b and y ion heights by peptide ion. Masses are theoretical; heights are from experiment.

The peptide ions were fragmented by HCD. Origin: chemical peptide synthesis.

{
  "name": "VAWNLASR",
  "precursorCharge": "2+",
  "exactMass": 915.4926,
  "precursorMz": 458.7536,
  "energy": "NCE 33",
  "peaks": {"171.113": [19, "b2"],"175.119": [28, "y1"],"262.151": [9, "y2"],"333.188": [38, "y3"],"357.192": [1, "b3"],"373.701": [1, "y6^2"],"446.272": [36, "y4"],"471.235": [1, "b4"],"560.315": [88, "y5"],"584.319": [1, "b5"],"746.394": [100, "y6"],"817.432": [54, "y7"]}
}

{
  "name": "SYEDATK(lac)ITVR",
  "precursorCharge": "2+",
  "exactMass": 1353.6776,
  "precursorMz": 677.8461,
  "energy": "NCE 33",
  "peaks": {"175.119": [23, "y1"],"251.103": [45, "b2"],"274.187": [10, "y2"],"344.721": [2, "y5^2"],"375.235": [35, "y3"],"380.145": [6, "b3"],"395.245": [4, "y6^2"],"430.764": [1, "y7^2"],"488.277": [1, "y8^2"],"488.319": [38, "y4"],"495.172": [6, "b4"],"566.209": [1, "b5"],"667.257": [1, "b6"],"688.435": [40, "y5"],"789.483": [63, "y6"],"860.520": [57, "y7"],"867.373": [1, "b7"],"975.547": [96, "y8"],"980.457": [1, "b8"],"1081.505": [1, "b9"],"1104.589": [100, "y9"]}
}

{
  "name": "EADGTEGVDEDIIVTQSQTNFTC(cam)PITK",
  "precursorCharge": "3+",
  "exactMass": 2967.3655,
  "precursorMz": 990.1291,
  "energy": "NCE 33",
  "peaks": {"147.113": [23, "y1"],"201.087": [3, "b2"],"248.160": [47, "y2"],"316.114": [4, "b3"],"458.297": [100, "y4"],"474.183": [11, "b5"],"603.226": [7, "b6"],"618.328": [44, "y5"],"660.247": [4, "b7"],"719.376": [35, "y6"],"759.316": [18, "b8"],"866.444": [21, "y7"],"874.342": [8, "b9"],"980.487": [31, "y8"],"1003.385": [6, "b10"],"1081.535": [51, "y9"],"1118.412": [42, "b11"],"1209.593": [11, "y10"],"1231.496": [25, "b12"],"1296.625": [46, "y11"],"1298.626": [14, "y23^2"],"1344.580": [6, "b13"],"1424.684": [9, "y12"],"1443.649": [32, "b14"],"1525.732": [13, "y13"],"1624.800": [5, "y14"]}
}

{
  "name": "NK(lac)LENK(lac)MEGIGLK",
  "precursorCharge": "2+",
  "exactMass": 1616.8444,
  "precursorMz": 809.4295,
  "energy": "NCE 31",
  "peaks": {"147.113": [14, "y1"],"260.197": [3, "y2"],"315.166": [100, "b2"],"317.218": [25, "y3"],"428.250": [20, "b3"],"487.324": [18, "y5"],"531.287": [1, "y9^2"],"557.293": [3, "b4"],"616.366": [15, "y6"],"652.350": [1, "y11^2"],"671.336": [3, "b5"],"679.835": [1, "b11^2"],"747.407": [19, "y7"],"752.408": [2, "y12^2"],"871.452": [5, "b6"],"947.523": [8, "y8"],"1002.492": [1, "b7"],"1061.566": [18, "y9"],"1190.609": [28, "y10"],"1303.693": [31, "y11"]}
}

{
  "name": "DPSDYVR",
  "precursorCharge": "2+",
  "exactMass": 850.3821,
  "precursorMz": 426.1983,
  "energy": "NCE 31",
  "peaks": {"175.119": [65, "y1"],"213.087": [24, "b2"],"274.187": [17, "y2"],"300.119": [9, "b3"],"368.685": [44, "y6^2"],"415.146": [2, "b4"],"437.251": [46, "y3"],"552.278": [38, "y4"],"639.310": [100, "y5"],"677.278": [1, "b6"],"736.362": [6, "y6"]}
}

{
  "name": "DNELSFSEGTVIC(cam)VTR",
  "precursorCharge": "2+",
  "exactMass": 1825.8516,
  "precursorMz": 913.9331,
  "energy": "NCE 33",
  "peaks": {"175.119": [26, "y1"],"230.077": [24, "b2"],"276.167": [4, "y2"],"359.120": [21, "b3"],"453.247": [4, "y8^2"],"535.266": [100, "y4"],"648.350": [80, "y5"],"747.418": [8, "y6"],"848.466": [4, "y7"],"905.487": [17, "y8"],"1034.530": [12, "y9"],"1121.562": [30, "y10"],"1268.630": [16, "y11"],"1355.662": [22, "y12"],"1468.746": [6, "y13"]}
}

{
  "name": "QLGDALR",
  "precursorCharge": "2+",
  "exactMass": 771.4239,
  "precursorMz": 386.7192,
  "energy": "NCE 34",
  "peaks": {"175.119": [100, "y1"],"242.150": [6, "b2"],"288.203": [7, "y2"],"299.171": [4, "b3"],"359.240": [18, "y3"],"414.198": [8, "b4"],"474.267": [3, "y4"],"485.235": [3, "b5"],"531.289": [20, "y5"],"644.373": [2, "y6"]}
}

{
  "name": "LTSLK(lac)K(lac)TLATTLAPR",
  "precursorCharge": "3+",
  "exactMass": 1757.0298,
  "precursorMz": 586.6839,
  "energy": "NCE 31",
  "peaks": {"175.119": [12, "y1"],"215.139": [79, "b2"],"272.172": [41, "y2"],"302.171": [18, "b3"],"343.209": [45, "y3"],"408.247": [9, "b6^2"],"415.255": [18, "b4"],"421.758": [22, "y8^2"],"456.293": [70, "y4"],"557.341": [75, "y5"],"572.340": [9, "y10^2"],"601.356": [23, "b10^2"],"615.371": [14, "b5"],"658.388": [100, "y6"],"729.425": [87, "y7"],"815.487": [29, "b6"],"842.509": [22, "y8"],"916.535": [39, "b7"],"943.557": [23, "y9"]}
}

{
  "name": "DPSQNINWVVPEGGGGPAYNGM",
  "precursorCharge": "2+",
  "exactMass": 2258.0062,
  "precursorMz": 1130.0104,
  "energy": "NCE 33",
  "peaks": {"213.087": [12, "b2"],"300.119": [9, "b3"],"428.178": [19, "b4"],"484.186": [16, "y4"],"542.221": [30, "b5"],"652.276": [37, "y6"],"655.305": [71, "b6"],"709.297": [14, "y7"],"769.348": [16, "b7"],"955.427": [23, "b8"],"1054.495": [16, "b9"],"1106.457": [100, "y12"],"1205.526": [12, "y13"]}
}

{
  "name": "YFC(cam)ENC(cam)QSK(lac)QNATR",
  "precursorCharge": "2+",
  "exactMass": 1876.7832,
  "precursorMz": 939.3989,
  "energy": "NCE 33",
  "peaks": {"175.119": [29, "y1"],"276.167": [32, "y2"],"311.139": [31, "b2"],"347.204": [31, "y3"],"461.247": [54, "y4"],"589.305": [49, "y5"],"789.421": [50, "y6"],"876.453": [100, "y7"],"1004.512": [61, "y8"]}
}

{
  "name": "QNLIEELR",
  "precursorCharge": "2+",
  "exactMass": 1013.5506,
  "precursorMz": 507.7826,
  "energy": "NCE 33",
  "peaks": {"175.119": [24, "y1"],"243.109": [14, "b2"],"288.203": [44, "y2"],"330.190": [1, "y5^2"],"356.193": [6, "b3"],"417.246": [23, "y3"],"546.288": [100, "y4"],"659.372": [69, "y5"],"772.456": [48, "y6"],"886.499": [16, "y7"]}
}

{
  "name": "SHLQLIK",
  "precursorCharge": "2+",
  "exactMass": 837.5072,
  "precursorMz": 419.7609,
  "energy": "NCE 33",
  "peaks": {"147.113": [62, "y1"],"225.098": [100, "b2"],"233.624": [5, "b4^2"],"260.197": [20, "y2"],"338.182": [52, "b3"],"373.281": [13, "y3"],"376.245": [24, "y6^2"],"466.241": [75, "b4"],"501.340": [6, "y4"],"579.325": [40, "b5"],"614.424": [38, "y5"],"692.409": [2, "b6"]}
}

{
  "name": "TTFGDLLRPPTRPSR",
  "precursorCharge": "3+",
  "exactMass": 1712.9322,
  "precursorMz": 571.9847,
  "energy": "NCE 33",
  "peaks": {"175.119": [18, "y1"],"203.103": [33, "b2"],"359.204": [4, "y3"],"405.733": [16, "y7^2"],"540.325": [9, "y9^2"],"596.867": [25, "y10^2"],"678.375": [35, "b12^2"],"682.891": [56, "y12^2"],"726.902": [11, "b13^2"],"756.426": [100, "y13^2"],"806.950": [11, "y14^2"],"810.458": [9, "y7"],"904.489": [4, "b8"]}
}